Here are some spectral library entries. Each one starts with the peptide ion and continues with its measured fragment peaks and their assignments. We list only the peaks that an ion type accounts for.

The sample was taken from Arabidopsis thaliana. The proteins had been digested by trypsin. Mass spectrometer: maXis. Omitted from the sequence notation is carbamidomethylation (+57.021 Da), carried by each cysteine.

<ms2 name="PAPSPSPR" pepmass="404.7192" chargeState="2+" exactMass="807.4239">
<mz_array>228.634 255.145 272.169 342.174 359.205 369.178 438.241 439.228 456.256 526.270 543.289 622.320 640.338 711.382</mz_array>
<intensity_array>0.113 0.503 0.226 0.172 0.119 0.079 0.079 0.301 1.000 0.124 0.736 0.068 0.687 0.265</intensity_array>
<label>"y4 2+" "y2-NH3" "y2" "y3-NH3" "y3" "internal-PSPS" "y4-H2O" "y4-NH3" "y4" "y5-NH3" "y5" "y6-H2O" "y6" "y7"</label>
</ms2>
Conf.: 0.99

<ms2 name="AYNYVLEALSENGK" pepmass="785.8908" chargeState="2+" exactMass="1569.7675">
<mz_array>207.113 235.107 318.178 349.151 377.179 447.217 484.217 512.212 534.248 540.243 611.277 647.332 700.365 718.370 847.413 960.496 1059.558 1336.678</mz_array>
<intensity_array>0.106 0.182 0.197 0.558 0.204 0.216 0.257 0.255 0.267 0.118 0.160 0.249 0.290 0.562 0.476 1.000 0.351 0.201</intensity_array>
<label>"a2" "b2" "y3" "b3" "internal-NYV" "y4" "a4" "b4" "y5" "internal-YNYV" "b5" "y6" "y7-H2O" "y7" "y8" "y9" "y10" "y12"</label>
</ms2>
Conf.: 0.99